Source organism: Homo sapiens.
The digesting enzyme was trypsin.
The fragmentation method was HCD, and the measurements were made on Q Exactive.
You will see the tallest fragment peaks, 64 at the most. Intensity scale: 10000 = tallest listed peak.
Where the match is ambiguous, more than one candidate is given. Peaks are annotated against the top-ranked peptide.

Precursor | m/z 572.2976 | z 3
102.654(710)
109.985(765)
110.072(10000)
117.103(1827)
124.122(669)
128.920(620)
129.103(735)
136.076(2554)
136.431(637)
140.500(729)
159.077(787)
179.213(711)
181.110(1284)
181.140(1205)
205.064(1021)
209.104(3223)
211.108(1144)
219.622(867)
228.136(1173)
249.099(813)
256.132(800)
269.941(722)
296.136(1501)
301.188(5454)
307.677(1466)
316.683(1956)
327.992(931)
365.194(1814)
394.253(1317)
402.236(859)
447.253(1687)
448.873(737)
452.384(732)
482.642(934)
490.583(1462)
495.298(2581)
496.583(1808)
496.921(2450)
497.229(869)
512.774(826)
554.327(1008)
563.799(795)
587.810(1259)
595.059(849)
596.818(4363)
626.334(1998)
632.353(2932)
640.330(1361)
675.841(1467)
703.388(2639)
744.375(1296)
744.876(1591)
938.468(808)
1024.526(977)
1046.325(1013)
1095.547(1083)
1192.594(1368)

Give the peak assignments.
- 181.140: y1 +R(+6)
- 394.253: y3 +VN
- 495.298: y4 +T
- 632.353: y5 +H
- 316.683: y5^2
- 703.388: y6 +A
- 1024.526: y9 +GTY
- 512.774: y9^2
- 1095.547: y10 +A
- 1192.594: y11 +P
- 596.818: y11^2
- 640.330: y12^2 +S
- 675.841: y13^2 +A
- 744.375: y14^2 +H
- 496.583: y14^3
- 228.136: b2 +VQ
- 365.194: b3 +H
- 307.677: y5-18^2
- 587.810: y11-18^2
- 211.108: b2-17
- 159.077: AS internal
- 181.110: HA-28 internal
- 209.104: HA internal
- 256.132: ASP internal
- 296.136: HAS internal
- 110.072: imm. H
- 136.076: imm. Y
- 496.921: y14^3 13C
- 744.876: y14^2 13C

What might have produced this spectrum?
* VQHASPAGTYAHTVNR(+6) (0.99)